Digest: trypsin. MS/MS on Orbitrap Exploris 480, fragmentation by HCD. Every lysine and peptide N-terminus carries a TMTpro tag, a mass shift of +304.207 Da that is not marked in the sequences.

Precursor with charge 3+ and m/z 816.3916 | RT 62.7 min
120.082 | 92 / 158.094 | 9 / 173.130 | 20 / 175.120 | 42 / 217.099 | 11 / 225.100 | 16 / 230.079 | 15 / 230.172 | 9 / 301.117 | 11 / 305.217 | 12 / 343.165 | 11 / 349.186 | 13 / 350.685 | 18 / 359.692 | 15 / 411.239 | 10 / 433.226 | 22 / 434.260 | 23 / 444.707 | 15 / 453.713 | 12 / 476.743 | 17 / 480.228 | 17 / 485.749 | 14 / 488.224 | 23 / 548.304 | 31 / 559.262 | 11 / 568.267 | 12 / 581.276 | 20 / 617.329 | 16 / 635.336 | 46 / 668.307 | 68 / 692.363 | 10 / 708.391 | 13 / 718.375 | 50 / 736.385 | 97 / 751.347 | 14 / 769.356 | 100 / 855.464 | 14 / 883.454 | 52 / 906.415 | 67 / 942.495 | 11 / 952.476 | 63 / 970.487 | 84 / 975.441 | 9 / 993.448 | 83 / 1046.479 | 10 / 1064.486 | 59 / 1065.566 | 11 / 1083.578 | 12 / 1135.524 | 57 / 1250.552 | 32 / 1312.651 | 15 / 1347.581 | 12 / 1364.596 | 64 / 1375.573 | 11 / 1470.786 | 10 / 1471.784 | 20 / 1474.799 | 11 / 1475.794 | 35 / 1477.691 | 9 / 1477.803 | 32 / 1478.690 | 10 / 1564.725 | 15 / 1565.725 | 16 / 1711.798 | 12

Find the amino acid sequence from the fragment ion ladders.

Precursor neutral mass is 2446.153 Da (m/z 816.3916, charge state 3+).

Reading from the C-terminal end, the y series starts at water plus a proton (19.018):
y1 175.120: +156.102 = R
y3 349.186: +174.066 = tentatively A + C, or S + S, order unknown
y4 480.228: +131.042 = M
y5 581.276: +101.048 = T
y6 668.307: +87.031 = S
y7 769.356: +101.049 = T
y8 906.415: +137.059 = H
y9 993.448: +87.033 = S
y10 1064.486: +71.038 = A
y11 1135.524: +71.038 = A
y12 1250.552: +115.028 = D
y13 1364.596: +114.044 = N
y14 1477.691: +113.095 = L/I
y15 1564.725: +87.034 = S
y16 1711.798: +147.073 = F
Step from the final y ion to the whole peptide (MH+): 735.36 = residues left unassigned

b series, N-terminal residue first, counted from a proton (1.007):
b1 434.260: +433.253 = E with the terminal +304.21
b2 548.304: +114.044 = N
b3 635.336: +87.032 = S
b4 736.385: +101.049 = T
b5 883.454: +147.069 = F
b6 970.487: +87.033 = S
b7 1083.578: +113.091 = L/I
b9 1312.651: +229.073 = tentatively D + N, order unknown

Putting the steps together: ENSTFSLNDAASHTSTM<174.066>R. This is not a full sequence. Leu and Ile weigh the same, so both are written L.

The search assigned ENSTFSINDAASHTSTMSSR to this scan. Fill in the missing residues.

174.066 Da is SS, whose residues add up to 174.064.
The peptide's calculated mass is 2446.136 Da.

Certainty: 99%
Fragment assignments: F immonium at 120.082 | y1-NH3+ at 158.094 | y1+ at 175.120 | SH internal at 225.100 | ND internal at 230.079 | NDA internal at 301.117 | cleaved tag at 305.217 | IND internal at 343.165 | y3+ at 349.186 | b1+ at 434.260 | y8-H2O++ at 444.707 | y8++ at 453.713 | y4+ at 480.228 | y9-H2O++ at 488.224 | b2+ at 548.304 | y11-H2O++ at 559.262 | y11++ at 568.267 | y5+ at 581.276 | b3-H2O+ at 617.329 | b3+ at 635.336 | y6+ at 668.307 | a4+ at 708.391 | b4-H2O+ at 718.375 | b4+ at 736.385 | y7-H2O+ at 751.347 | y7+ at 769.356 | a5+ at 855.464 | b5+ at 883.454 | y8+ at 906.415 | a6+ at 942.495 | b6-H2O+ at 952.476 | b6+ at 970.487 | y9-H2O+ at 975.441 | y9+ at 993.448 | y10-H2O+ at 1046.479 | y10+ at 1064.486 | b7-H2O+ at 1065.566 | b7+ at 1083.578 | y11+ at 1135.524 | y12+ at 1250.552 | b9+ at 1312.651 | y13-NH3+ at 1347.581 | y13+ at 1364.596 | y14+ at 1477.691 | y14+ M+1 at 1478.690 | y15+ at 1564.725 | y15+ M+1 at 1565.725 | y16+ at 1711.798